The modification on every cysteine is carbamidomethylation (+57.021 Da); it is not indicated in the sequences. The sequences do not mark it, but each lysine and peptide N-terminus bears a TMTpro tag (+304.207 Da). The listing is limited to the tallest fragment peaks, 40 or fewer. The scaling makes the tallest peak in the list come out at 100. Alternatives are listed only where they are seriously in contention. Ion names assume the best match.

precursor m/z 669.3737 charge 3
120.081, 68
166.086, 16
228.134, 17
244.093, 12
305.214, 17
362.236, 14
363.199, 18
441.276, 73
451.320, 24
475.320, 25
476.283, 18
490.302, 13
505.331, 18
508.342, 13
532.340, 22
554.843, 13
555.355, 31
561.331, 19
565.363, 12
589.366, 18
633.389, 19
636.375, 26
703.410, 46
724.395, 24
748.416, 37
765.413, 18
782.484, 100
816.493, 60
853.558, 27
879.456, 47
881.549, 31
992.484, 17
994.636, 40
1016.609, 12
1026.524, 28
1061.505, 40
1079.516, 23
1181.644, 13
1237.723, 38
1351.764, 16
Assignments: 166.09 is y1 +F; 555.36 is b2 +HL; 782.48 is b4 +LN; 881.55 is b5 +V; 441.28 is b5²⁺; 994.64 is b6 +I; 554.84 is b7²⁺ +N; 1237.72 is b8 +E; 1351.76 is b9 +N; 853.56 is a5; 120.08 is Imm-F; 305.21 is intact tag
Hits:
1. HLLNVINENFGTLAF	confident, 99%
Modifications: only the fixed ones
Elemental formula: C87[13C]7H145N21[15N]2O25
Calculated monoisotopic mass: 2005.0958 Da
Precursor error: +1.8 ppm
Bond coverage: 8 of 14
Protein match: Methionine aminopeptidase 2 (Metap2, O08663)
Taxon: Mus musculus
Precursor neutral mass: 2005.099 Da
Order not fixed by the main ion series: H1-L2, L3-N4, F10-A14

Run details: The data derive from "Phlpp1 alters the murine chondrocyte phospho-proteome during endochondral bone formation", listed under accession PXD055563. Material from Mus musculus was analysed. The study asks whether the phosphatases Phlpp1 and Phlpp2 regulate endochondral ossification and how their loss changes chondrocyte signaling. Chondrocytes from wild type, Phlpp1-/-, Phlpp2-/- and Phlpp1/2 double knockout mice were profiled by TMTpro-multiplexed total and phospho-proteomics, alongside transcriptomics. Sample details: material: chondrocytes; extract: total protein (unenriched); fraction: 08. Digested with trypsin. Instrument of acquisition: Orbitrap Fusion Lumos.